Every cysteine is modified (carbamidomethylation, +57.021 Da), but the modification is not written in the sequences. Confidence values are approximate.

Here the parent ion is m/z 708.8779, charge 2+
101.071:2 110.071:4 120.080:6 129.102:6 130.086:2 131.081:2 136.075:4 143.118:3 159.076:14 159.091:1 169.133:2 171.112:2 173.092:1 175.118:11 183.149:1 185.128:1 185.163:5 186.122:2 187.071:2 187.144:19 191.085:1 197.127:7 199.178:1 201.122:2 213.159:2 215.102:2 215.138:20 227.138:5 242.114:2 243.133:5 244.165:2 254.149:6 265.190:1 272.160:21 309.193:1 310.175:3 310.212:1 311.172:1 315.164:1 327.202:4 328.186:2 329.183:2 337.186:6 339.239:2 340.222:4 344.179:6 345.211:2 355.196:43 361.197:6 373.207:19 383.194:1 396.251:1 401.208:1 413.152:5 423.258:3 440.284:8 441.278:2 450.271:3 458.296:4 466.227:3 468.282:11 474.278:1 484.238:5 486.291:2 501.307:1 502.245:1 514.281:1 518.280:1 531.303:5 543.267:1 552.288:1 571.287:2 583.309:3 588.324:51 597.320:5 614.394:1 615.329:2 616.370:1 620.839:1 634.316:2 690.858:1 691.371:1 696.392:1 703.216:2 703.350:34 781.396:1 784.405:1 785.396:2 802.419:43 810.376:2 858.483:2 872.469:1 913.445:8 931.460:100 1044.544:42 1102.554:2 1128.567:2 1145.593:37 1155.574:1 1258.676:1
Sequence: TGLTIEVDGGIWR
Match confidence: very strong
PTMs: none
Share of listed intensity explained: 79%
Backbone bonds with an ion: 11 of 12
Source protein: Elongation factor P (efp, A0ABM5LYV7)
Position in protein: 9-21
Observed mass: 1415.741 Da
Order not fixed by the main ion series: T1-G2
Fragment matches:
175.12	y1
361.20	y2
474.28	y3
531.30	y4
588.32	y5
703.35	y6
802.42	y7
931.46	y8
1044.54	y9
1145.59	y10
1258.68	y11
159.08	b2
272.16	b3
373.21	b4
486.29	b5
615.33	b6
784.41	y7-H2O
785.40	y7-NH3
913.45	y8-H2O
1128.57	y10-NH3
620.84	y11-H2O^2
254.15	b3-H2O
355.20	b4-H2O
468.28	b5-H2O
597.32	b6-H2O
696.39	b7-H2O
131.08	a2
244.17	a3
345.21	a4
458.30	a5
143.12	internal GL-CO
171.11	internal GL
187.14	internal LT-CO
197.13	internal LT-H2O
215.10	internal VD
215.14	internal LT
243.13	internal IE
344.18	internal TIE
159.09	immonium W

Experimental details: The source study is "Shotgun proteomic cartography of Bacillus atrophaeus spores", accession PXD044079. The sample originates from Bacillus atrophaeus ATCC 9372. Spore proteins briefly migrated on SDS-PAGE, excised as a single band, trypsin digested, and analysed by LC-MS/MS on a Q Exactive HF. Recorded for this sample: strain: ATCC 9372; material: spores; extract: SDS-PAGE single band, trypsin digest. Proteolysis: trypsin. For these measurements the instrument was Q Exactive HF.